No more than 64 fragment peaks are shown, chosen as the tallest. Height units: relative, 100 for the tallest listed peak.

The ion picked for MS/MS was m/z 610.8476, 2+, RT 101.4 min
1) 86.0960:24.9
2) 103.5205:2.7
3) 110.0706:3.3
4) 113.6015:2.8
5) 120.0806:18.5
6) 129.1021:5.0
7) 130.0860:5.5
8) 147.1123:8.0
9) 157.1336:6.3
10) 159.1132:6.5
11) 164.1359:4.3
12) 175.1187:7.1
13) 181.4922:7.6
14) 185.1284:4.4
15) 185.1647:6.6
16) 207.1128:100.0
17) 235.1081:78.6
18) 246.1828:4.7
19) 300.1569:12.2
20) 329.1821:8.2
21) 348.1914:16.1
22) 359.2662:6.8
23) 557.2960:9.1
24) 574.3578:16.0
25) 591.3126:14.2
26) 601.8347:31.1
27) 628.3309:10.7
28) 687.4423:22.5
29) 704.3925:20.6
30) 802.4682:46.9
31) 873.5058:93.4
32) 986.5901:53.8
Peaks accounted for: y1 +K = 147.1123 | y2 +V = 246.1828 | y3 +L = 359.2662 | y5 +SQ = 574.3578 | y6 +L = 687.4423 | y7 +D = 802.4682 | y8 +A = 873.5058 | y9 +L = 986.5901 | b2 +SF = 235.1081 | b3 +L = 348.1914 | y1-H2O = 129.1021 | y1-NH3 = 130.0860 | a2 = 207.1128 | int LA-CO = 157.1336 | int LA = 185.1284 | int LAD = 300.1569 | int LSQ = 329.1821 | L/I immonium = 86.0960 | F immonium = 120.0806
Ranked matches:
1. SFLADLSQLVK [secure]
PTMs: none; Precursor mass error: -0.5 ppm; Intensity explained: 81%; Protein match: Sec1 family protein (TGME49_271060, A0A125YXG7); Protein's organism: Toxoplasma gondii; Observed mass: 1219.681 Da; Residues whose order the peaks leave open: S1-F2, S7-Q8

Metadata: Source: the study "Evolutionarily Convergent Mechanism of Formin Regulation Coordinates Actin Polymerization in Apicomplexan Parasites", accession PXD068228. The biological material was derived from Toxoplasma gondii ME49. Recorded for this sample: strain: ME49; extract: in-gel tryptic digest. The sample was digested using trypsin. Recorded on Orbitrap Eclipse.